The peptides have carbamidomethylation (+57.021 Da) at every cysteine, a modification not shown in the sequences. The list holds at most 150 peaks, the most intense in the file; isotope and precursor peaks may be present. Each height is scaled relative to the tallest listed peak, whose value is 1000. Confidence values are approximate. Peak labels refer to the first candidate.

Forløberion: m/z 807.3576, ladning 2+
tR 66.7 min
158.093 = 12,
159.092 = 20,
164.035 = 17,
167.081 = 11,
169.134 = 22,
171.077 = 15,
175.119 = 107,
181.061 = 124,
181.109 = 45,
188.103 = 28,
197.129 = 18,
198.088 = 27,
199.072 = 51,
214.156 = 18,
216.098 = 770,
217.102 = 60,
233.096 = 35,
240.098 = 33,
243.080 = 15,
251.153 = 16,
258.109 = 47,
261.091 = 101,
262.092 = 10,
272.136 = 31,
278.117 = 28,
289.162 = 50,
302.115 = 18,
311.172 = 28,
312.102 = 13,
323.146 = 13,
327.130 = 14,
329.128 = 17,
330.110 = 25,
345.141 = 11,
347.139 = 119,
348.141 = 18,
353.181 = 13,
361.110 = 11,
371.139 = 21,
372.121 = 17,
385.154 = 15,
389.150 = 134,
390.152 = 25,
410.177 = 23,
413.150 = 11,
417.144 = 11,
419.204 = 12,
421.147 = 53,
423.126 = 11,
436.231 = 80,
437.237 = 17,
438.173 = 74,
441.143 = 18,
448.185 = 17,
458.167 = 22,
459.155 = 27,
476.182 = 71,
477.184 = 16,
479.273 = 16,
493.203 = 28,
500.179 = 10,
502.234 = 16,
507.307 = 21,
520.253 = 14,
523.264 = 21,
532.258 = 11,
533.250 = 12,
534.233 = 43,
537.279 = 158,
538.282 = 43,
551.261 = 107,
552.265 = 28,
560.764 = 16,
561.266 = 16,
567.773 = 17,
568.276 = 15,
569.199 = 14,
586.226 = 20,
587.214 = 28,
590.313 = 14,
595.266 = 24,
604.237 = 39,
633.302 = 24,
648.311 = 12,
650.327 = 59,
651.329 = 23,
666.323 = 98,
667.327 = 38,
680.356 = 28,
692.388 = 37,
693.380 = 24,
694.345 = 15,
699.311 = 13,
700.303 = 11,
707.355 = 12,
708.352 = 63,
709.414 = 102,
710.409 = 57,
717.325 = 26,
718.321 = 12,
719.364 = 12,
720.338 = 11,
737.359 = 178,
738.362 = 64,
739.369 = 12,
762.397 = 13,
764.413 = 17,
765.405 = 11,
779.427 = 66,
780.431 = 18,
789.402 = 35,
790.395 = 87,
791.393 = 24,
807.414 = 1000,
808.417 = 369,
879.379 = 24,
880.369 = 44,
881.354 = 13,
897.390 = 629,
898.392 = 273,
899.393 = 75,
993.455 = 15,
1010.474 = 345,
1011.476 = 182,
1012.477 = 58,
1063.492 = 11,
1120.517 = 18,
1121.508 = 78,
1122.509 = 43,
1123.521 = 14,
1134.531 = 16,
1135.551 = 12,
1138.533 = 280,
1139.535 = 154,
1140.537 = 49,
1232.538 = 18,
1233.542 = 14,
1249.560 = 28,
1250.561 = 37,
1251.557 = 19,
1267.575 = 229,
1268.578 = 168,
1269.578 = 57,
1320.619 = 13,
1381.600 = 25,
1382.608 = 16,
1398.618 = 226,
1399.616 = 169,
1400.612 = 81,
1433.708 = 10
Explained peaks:
158.093	y1-17
175.119	y1
188.103	a2
198.088	b2-18
199.072	b2-17
216.098	b2
217.102	b2 iso1
233.096	internal ME-28
240.098	internal EQ-18
243.080	internal ME-18
258.109	internal EQ
261.091	internal ME
262.092	internal ME iso1
272.136	y2-17
289.162	y2
329.128	b3-18
330.110	b3-17
347.139	b3
348.141	b3 iso1
371.139	internal QME-18
389.150	internal QME
390.152	internal QME iso1
419.204	y3-17
436.231	y3
437.237	y3 iso1
448.185	a4
458.167	b4-18
459.155	b4-17
476.182	b4
477.184	b4 iso1
502.234	internal MEQI
520.253	y4-17
537.279	y4
538.282	y4 iso1
560.764	y9-18^2
561.266	y9-18^2 iso1
586.226	b5-18
587.214	b5-17
604.237	b5
648.311	y5-18
666.323	y5
667.327	y5 iso1
699.311	b6-18
700.303	b6-17
717.325	b6
720.338	y6-17
737.359	y6
738.362	y6 iso1
739.369	y6 iso2
879.379	y7-18
880.369	y7-17
897.390	y7
898.392	y7 iso1
899.393	y7 iso2
993.455	y8-17
1010.474	y8
1011.476	y8 iso1
1012.477	y8 iso2
1120.517	y9-18
1121.508	y9-17
1122.509	y9-17 iso1
1123.521	y9-17 iso2
1138.533	y9
1139.535	y9 iso1
1140.537	y9 iso2
1249.560	y10-18
1250.561	y10-18 iso1
1251.557	y10-18 iso2
1267.575	y10
1268.578	y10 iso1
1269.578	y10 iso2
1381.600	y11-17
1382.608	y11-17 iso1
1398.618	y11
1399.616	y11 iso1
1400.612	y11 iso2
Top hit: SQMEQICAETFNR
Match probability: 99%
Mods: only the fixed ones | Calculated monoisotopic mass: 1612.6974 Da | Intensity explained: 65% | Bonds covered: 11 of 12 | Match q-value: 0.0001 | Protein: 97 kDa heat shock protein (101745384, A0A8R2C6R9) | Taxon: Bombyx mori | Observed mass: 1612.701 Da

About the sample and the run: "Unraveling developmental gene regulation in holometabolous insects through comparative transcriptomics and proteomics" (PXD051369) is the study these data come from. The sample was taken from Bombyx mori. Experimental condition: material: whole animal; time: egg, freshly laid (white); stage: egg. The proteins had been digested by trypsin. Spectra were recorded on Orbitrap Exploris 480 using HCD fragmentation.